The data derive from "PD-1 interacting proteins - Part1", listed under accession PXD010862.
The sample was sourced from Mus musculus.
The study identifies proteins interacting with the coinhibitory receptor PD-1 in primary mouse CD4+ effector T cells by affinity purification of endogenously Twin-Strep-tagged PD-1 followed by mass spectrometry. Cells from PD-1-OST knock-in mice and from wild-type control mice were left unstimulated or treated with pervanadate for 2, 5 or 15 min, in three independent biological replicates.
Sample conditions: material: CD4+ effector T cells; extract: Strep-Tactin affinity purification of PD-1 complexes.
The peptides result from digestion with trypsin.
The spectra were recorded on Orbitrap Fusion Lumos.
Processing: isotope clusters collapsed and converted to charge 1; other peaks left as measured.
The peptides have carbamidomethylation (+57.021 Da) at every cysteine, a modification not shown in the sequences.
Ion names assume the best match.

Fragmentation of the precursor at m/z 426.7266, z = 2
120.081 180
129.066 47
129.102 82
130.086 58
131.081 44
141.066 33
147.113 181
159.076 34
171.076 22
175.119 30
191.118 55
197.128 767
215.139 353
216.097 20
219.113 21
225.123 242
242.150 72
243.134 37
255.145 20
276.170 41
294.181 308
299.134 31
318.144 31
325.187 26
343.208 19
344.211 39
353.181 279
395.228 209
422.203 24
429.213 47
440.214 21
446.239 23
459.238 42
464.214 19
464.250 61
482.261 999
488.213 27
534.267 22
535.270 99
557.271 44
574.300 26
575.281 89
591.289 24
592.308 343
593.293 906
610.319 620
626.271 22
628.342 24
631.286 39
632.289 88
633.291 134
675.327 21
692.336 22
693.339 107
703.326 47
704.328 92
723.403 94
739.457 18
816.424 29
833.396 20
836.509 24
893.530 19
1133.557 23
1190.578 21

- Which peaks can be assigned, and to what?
  147.113 y1+ +K
294.181 y2+ +F
395.228 y3+ +T
482.261 y4+ +S
610.319 y5+ +Q
723.403 y6+ +L
243.134 b2+ +EL
129.102 y1-H2O+
130.086 y1-NH3+
276.170 y2-H2O+
464.250 y4-H2O+
592.308 y5-H2O+
593.293 y5-NH3+
225.123 b2-H2O+
353.181 b3-H2O+
440.214 b4-H2O+
215.139 a2+
216.097 internal QS
242.150 internal LQ
464.214 internal QSTF
120.081 immonium F

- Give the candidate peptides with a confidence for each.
  1. ELQSTFK, probability 99%

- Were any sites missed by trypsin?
  No missed sites.

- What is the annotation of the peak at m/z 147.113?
  That's y1+ at m/z 147.113, in other words the last residue (K), charge 1+.

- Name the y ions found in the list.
  y1, y2, y3, y4, y5 and y6.

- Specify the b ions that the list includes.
  b2.